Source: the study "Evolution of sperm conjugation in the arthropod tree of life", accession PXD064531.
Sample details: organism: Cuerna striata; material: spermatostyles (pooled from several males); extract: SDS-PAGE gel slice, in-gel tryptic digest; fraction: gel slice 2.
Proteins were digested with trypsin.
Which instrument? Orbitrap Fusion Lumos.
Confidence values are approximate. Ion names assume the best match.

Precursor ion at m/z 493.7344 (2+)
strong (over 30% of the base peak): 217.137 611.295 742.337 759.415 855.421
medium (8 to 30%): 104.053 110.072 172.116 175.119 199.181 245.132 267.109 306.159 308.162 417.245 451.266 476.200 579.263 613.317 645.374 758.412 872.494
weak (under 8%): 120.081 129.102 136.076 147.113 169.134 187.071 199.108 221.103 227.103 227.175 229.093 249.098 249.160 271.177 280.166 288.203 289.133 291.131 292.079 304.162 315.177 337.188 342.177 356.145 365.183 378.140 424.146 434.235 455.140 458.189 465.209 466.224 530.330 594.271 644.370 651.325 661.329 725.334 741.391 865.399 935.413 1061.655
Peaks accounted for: 175.119 (y1) | 288.203 (y2) | 451.266 (y3) | 611.295 (y4) | 742.337 (y5) | 855.421 (y6) | 245.132 (b2) | 271.177 (y2-NH3) | 434.235 (y3-NH3) | 594.271 (y4-NH3) | 217.137 (a2) | 292.079 (internal-MC(cam)) | 455.140 (internal-MC(cam)Y) | 104.053 (imm. M) | 136.076 (imm. Y)
Matches: {"MLMC(cam)YLR": "firm"}
Molecular formula: C42H71N11O10S3
Monoisotopic mass: 985.4548 Da
Share of listed intensity explained: 45%
Source protein: VWFC domain-containing protein (g.37336, A0A1B6EM93)
Measured neutral mass: 985.454 Da
Order not shown by the fragments: none
Looks chimeric with: LLNNLLER (2+), giving 227.175 (b2) | 304.162 (y2) | 417.245 (y3) | 530.330 (y4) | 644.370 (y5) | 758.412 (y6)